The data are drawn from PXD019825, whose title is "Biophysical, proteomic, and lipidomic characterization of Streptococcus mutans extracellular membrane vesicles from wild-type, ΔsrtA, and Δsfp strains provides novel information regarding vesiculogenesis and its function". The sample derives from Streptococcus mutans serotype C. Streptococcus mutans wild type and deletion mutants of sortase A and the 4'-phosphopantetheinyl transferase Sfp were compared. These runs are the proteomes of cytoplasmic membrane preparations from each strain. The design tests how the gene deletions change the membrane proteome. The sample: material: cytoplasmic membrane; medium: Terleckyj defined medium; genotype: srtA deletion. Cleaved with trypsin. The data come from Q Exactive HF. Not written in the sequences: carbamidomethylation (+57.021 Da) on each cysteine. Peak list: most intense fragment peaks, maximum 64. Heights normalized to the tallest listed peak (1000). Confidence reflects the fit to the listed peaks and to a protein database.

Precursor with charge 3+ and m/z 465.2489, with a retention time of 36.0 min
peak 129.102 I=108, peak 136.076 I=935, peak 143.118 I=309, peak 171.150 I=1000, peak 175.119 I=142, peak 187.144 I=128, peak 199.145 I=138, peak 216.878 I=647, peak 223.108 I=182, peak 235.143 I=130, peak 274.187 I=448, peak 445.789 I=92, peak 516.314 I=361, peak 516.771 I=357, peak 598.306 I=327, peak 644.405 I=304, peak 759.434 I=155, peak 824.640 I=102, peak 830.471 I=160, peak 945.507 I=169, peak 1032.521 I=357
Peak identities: 175.119 = y1; 274.187 = y2; 516.314 = y4; 644.405 = y5; 759.434 = y6; 830.471 = y7; 945.507 = y8; 1032.521 = y9; 516.771 = y9++; 598.306 = y10++; 199.145 = b2; 171.150 = a2; 136.076 = immonium Y
Sequence: VVYSDADKIEVR (confidence 99%)
Modified residues: none
Elemental formula: C61H100N16O21
Mass error: -0.0 ppm
Intensity explained: 74%
From protein: DNA-directed RNA polymerase subunit beta (rpoB, Q8DS46)